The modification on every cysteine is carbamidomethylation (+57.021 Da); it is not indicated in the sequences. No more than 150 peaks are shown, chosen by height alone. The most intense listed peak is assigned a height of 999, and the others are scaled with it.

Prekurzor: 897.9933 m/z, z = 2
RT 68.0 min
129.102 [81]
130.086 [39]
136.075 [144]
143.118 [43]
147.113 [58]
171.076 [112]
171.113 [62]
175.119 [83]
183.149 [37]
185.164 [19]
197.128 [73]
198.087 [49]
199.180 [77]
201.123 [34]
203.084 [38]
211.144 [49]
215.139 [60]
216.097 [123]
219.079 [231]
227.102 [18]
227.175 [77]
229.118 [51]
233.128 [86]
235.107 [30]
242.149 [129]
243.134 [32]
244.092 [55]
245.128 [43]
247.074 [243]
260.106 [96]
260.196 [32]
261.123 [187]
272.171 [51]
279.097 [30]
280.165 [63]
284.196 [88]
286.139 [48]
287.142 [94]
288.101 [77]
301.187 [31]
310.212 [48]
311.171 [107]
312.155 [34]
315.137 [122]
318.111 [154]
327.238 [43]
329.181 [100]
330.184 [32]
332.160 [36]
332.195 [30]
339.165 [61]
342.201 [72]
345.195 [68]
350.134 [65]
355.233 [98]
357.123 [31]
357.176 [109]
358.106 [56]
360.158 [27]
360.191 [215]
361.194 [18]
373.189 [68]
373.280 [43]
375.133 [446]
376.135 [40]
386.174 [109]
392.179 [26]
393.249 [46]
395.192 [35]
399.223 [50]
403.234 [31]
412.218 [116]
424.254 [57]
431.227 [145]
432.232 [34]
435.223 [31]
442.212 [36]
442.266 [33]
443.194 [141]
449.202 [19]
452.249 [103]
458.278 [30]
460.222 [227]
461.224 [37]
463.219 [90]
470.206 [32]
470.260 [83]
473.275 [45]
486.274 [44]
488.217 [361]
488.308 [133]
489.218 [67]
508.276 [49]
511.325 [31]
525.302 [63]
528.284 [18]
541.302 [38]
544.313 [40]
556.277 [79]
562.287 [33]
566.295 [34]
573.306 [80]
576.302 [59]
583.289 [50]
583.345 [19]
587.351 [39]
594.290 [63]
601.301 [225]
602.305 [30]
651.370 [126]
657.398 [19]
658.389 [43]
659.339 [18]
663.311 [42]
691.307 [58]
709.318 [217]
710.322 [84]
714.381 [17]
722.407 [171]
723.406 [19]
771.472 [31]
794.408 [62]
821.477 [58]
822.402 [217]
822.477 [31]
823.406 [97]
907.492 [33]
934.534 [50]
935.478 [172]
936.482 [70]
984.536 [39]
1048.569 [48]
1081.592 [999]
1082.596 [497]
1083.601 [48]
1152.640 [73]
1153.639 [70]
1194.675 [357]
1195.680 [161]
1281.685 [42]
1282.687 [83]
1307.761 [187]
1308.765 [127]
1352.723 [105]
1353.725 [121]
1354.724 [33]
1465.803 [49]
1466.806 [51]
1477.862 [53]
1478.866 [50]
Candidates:
1) DMAGLLLPYVAYDLIK (confidence 99%)
Mods: none
Elemental formula: C85H135N17O23S
Calculated monoisotopic mass: 1793.9637 Da
Error: +4.6 ppm
Explained intensity: 56%
Backbone bonds with an ion: 14 of 15
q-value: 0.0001
Species: Acetivibrio thermocellus
Ion assignments:
y1-18	129.102
y1-17	130.086
Imm-Y	136.075
y1	147.113
a2	219.079
internal AGL	242.149
b2	247.074
internal MAG	260.106
y2	260.196
internal GLL	284.196
b3	318.111
internal DLI	342.201
internal AYD	350.134
internal AGLL	355.233
b4-18	357.123
internal PYV	360.191
internal PYV+i	361.194
internal MAGL	373.189
y3	373.280
b4	375.133
b4+i	376.135
internal YDL	392.179
internal PYVA	431.227
internal PYVA+i	432.232
internal VAYD	449.202
a5	460.222
a5+i	461.224
internal AYDL	463.219
b5-18	470.206
internal LPYV	473.275
b5	488.217
y4	488.308
b5+i	489.218
y9(2+)	541.302
a6	573.306
b6-18	583.289
internal PYVAY	594.290
b6	601.301
b6+i	602.305
y5	651.370
internal PYVAYD	709.318
internal PYVAYD+i	710.322
b7	714.381
y6	722.407
y6+i	723.406
y7	821.477
y7+i	822.477
y8	984.536
y9	1081.592
y9+i	1082.596
y9+2i	1083.601
y10	1194.675
y10+i	1195.680
y11	1307.761
y11+i	1308.765
y13	1477.862
y13+i	1478.866

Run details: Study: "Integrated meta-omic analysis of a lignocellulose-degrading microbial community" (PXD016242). Experimental condition: organism: SEM1b microbial consortium (Ruminiclostridium thermocellum, Coprothermobacter proteolyticus, Methanothermobacter thermautotrophicus and others); material: cells from culture; medium: spruce cellulose medium; time: 18 h. Protein cleavage by trypsin. Run on Q Exactive, fragmented with HCD.